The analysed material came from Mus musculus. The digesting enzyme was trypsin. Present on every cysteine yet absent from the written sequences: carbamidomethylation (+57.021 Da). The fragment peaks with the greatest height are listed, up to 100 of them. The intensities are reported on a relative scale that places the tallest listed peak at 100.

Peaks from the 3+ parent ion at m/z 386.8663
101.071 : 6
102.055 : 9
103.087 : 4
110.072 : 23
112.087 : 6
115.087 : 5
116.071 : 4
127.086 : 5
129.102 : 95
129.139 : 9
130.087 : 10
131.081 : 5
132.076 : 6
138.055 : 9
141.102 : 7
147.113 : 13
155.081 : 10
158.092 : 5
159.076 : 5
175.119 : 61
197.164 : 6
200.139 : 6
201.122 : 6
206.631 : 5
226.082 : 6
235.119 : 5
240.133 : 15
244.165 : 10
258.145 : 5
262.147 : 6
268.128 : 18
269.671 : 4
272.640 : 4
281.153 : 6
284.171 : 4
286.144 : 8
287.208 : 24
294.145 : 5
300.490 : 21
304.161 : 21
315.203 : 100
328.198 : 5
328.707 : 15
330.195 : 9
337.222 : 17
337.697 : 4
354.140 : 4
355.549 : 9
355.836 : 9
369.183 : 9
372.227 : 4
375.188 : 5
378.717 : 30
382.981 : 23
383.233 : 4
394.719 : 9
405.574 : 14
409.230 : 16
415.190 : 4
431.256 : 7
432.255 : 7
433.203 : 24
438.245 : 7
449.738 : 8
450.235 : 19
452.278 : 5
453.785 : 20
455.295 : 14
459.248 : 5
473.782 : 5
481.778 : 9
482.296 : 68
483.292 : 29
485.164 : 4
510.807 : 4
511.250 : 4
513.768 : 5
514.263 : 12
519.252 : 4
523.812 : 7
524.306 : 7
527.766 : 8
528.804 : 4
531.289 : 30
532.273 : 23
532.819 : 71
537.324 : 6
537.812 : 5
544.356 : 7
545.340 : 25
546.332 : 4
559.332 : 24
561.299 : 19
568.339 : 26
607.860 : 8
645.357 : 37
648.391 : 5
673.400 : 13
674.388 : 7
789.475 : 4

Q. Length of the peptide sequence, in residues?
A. The peptide is 9 residues long.

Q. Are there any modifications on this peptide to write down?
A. No, none to report.

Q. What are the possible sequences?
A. NQQNIKEER
Reliability: very strong, 99%

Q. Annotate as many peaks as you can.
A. 101.07 Imm-Q, 102.06 Imm-E, 112.09 Imm-R-NH3, 158.09 y1-NH3+, 175.12 y1+, 226.08 b2-NH3+, 272.64 y4-NH3++, 281.15 y4++, 304.16 y2+, 337.70 y5++, 354.14 b3-NH3+, 394.72 y6++, 415.19 y3-H2O+, 433.20 y3+, 449.74 y7-H2O++, 450.24 y7-NH3++, 513.77 y8-H2O++, 514.26 y8-NH3++, 561.30 y4+, 674.39 y5+